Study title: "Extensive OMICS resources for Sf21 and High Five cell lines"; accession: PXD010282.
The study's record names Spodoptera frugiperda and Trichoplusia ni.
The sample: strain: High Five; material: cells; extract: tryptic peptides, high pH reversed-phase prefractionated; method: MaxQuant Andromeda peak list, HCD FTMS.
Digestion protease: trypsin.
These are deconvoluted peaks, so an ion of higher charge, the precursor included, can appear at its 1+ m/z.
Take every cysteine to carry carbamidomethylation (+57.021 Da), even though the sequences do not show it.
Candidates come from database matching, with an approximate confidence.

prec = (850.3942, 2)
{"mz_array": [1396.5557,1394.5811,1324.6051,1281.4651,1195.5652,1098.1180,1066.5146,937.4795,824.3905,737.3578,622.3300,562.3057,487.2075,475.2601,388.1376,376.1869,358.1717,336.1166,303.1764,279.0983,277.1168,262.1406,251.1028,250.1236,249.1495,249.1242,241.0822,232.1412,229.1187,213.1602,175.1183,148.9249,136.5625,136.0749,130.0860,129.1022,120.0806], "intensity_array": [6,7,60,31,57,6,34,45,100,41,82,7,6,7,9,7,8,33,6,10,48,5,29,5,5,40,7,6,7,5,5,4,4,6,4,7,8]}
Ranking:
* EFVEEEISN[Deamidated]FTAAGR (confidence 99%)
Mods: deamidation on N9 | Matched intensity: 76% | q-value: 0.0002 | Observed mass: 1698.774 Da | Order not shown by the fragments: E1-F2, T11-A12
Labelled peaks: y8 at 824.3905, y6 at 622.3300, y12 at 1324.6051, y11 at 1195.5652, b2 at 277.1168, y9 at 937.4795, y7 at 737.3578, a2 at 249.1242, y10 at 1066.5146, int(EEE) at 388.1376, b3-H2O at 358.1717, immonium F at 120.0806, int(VE) at 229.1187, y5 at 475.2601, b3 at 376.1869, y2 at 232.1412, y3 at 303.1764, int(VEEE) at 487.2075, y1 at 175.1183